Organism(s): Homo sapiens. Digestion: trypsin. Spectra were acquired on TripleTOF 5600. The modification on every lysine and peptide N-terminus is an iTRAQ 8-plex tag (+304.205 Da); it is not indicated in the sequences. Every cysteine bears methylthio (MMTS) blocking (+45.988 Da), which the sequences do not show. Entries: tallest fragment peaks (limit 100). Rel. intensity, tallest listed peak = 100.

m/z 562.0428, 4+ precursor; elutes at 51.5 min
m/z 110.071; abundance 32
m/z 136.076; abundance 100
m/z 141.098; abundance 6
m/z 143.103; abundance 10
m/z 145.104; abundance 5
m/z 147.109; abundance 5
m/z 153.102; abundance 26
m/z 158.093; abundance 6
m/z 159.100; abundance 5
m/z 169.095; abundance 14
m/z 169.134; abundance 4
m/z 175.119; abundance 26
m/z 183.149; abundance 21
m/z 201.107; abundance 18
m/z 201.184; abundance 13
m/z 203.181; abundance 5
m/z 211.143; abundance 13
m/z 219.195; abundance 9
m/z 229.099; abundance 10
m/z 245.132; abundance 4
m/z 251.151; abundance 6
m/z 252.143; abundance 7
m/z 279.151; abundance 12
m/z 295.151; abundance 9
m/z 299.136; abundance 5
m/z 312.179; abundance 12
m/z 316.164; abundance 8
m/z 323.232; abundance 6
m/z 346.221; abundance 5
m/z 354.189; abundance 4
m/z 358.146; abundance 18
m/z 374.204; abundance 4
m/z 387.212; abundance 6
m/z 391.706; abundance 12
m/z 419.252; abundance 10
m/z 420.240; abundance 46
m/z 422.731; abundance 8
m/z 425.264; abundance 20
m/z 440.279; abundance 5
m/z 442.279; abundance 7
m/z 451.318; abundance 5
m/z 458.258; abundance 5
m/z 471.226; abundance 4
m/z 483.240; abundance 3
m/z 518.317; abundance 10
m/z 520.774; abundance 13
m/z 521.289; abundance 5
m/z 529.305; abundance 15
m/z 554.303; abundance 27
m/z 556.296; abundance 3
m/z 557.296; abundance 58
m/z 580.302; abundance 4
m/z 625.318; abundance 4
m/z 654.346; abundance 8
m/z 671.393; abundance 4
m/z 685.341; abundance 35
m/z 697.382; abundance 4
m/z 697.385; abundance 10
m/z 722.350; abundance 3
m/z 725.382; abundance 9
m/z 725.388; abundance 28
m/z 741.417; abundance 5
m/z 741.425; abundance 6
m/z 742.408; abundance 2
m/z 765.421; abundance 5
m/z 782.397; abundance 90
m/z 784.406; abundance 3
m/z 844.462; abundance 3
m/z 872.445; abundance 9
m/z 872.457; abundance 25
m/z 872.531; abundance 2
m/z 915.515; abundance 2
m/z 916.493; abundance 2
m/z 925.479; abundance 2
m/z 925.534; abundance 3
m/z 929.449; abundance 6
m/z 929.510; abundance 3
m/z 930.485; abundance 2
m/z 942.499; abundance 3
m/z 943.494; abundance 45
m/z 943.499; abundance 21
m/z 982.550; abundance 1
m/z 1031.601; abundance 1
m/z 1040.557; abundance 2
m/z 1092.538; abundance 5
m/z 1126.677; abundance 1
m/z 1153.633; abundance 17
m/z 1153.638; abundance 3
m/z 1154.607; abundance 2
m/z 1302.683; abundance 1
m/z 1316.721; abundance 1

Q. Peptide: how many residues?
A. Number of residues: 16.

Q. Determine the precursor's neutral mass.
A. 2244.142 Da, from (m/z − 1.00728) × 4.

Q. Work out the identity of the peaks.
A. 175.119 is y1 | 312.179 is y2 | 425.264 is y3 | 554.303 is y4 | 685.341 is y5 | 782.397 is y6 | 391.706 is y6^2 | 929.449 is y7 | 1092.538 is y8 | 1302.683 is y10 | 420.240 is b1 | 557.296 is b2 | 279.151 is b2^2 | 654.346 is b3 | 725.388 is b4 | 872.457 is b5 | 943.494 is b6 | 1040.557 is b7 | 520.774 is b7^2 | 1153.633 is b8 | 158.093 is y1-NH3 | 295.151 is y2-NH3 | 354.189 is b4-H2O^2 | 925.479 is b6-H2O | 529.305 is a2 | 844.462 is a5 | 183.149 is internal PL-CO | 201.107 is internal PM-CO | 211.143 is internal PL | 229.099 is internal PM | 251.151 is internal LH | 316.164 is internal PAF | 358.146 is internal PME | 374.204 is internal PLY | 471.226 is internal PMEL | 110.071 is imm(H) | 136.076 is imm(Y)

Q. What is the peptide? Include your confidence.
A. DHPAFAPLYFPMELHR (confident)